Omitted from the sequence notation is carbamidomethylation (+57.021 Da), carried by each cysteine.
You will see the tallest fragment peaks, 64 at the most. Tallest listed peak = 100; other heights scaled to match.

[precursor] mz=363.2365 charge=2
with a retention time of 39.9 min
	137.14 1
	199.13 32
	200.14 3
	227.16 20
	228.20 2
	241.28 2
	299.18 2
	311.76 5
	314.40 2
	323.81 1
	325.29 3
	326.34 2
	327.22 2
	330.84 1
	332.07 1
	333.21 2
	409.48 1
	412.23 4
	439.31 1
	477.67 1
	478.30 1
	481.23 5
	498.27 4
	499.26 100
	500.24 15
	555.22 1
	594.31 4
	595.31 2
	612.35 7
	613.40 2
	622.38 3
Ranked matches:
1) LLSLSGK[Label:13C(6)15N(2)] (0.70)
2) LLSISGK[Label:13C(6)15N(2)] (0.30)
I/L variants: identical fragment masses.
Fragment assignments for the first candidate: 299.18: y3, 412.23: y4, 499.26: y5, 612.35: y6, 227.16: b2, 481.23: y5-H2O, 594.31: y6-H2O, 199.13: a2, 500.24: y5 13C, 613.40: y6 13C

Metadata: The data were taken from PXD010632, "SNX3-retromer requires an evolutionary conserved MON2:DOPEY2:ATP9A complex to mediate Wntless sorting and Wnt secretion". The sample material stems from Homo sapiens. The study identifies interaction partners of the retromer-associated sorting nexin SNX3 in human cells to understand how SNX3-retromer sorts the Wnt chaperone Wntless. GFP, GFP-SNX3 and GFP-SNX12 expressing RPE-1 cells were SILAC-labelled, immunoisolated with GFP traps, pooled and analysed together in one multiplexed LC-MS/MS dataset. Protein digestion was performed with trypsin. Run on LTQ Orbitrap Velos, fragmented with CID. MS2 resolution: low (0.5 m/z tolerance).